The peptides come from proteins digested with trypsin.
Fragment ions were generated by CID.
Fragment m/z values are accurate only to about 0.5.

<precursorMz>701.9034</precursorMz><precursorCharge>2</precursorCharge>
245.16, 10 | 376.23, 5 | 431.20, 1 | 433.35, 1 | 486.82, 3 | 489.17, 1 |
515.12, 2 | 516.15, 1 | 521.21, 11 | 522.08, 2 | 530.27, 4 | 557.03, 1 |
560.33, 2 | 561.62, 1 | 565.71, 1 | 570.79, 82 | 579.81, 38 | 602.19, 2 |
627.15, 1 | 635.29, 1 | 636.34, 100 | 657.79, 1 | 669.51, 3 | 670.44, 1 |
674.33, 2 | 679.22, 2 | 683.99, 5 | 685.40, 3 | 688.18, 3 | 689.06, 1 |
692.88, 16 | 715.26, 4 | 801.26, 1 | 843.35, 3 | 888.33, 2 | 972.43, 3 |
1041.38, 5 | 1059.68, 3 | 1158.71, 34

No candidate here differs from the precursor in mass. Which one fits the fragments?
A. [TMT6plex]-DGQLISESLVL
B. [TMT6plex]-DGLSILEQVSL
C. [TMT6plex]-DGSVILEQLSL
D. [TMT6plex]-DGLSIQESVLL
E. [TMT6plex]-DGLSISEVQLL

Answer: D

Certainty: 0.99
Fragment matches: 245.16 y2 | 431.20 y4 | 515.12 b3 | 516.15 b3+i | 688.18 y6 | 689.06 y6+i | 692.88 precursor-H2O^2 | 715.26 b5 | 843.35 b6 | 972.43 b7 | 1158.71 b9